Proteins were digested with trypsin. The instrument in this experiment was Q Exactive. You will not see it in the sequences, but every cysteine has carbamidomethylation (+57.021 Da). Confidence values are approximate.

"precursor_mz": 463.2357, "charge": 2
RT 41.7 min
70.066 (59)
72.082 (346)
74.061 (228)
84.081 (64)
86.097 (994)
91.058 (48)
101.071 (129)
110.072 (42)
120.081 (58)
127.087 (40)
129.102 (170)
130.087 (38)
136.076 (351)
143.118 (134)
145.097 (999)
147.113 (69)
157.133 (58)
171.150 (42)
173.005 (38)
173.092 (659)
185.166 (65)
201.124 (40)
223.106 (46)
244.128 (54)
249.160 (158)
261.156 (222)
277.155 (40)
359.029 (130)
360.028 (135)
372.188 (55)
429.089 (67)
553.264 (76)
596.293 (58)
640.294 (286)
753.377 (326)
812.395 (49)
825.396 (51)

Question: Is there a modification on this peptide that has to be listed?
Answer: No reportable modification.

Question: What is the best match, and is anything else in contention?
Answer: TALSYENK 0.99

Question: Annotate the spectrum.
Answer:
74.061,a1
84.081,imm. K-NH3
86.097,imm. L/I
129.102,y1-H2O
130.087,y1-NH3
136.076,imm. Y
145.097,a2
147.113,y1
173.092,b2
201.124,LS internal
244.128,y2-NH3
261.156,y2
372.188,y3-H2O
553.264,y4
640.294,y5
753.377,y6

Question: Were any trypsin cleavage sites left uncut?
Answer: Missed cleavages: none.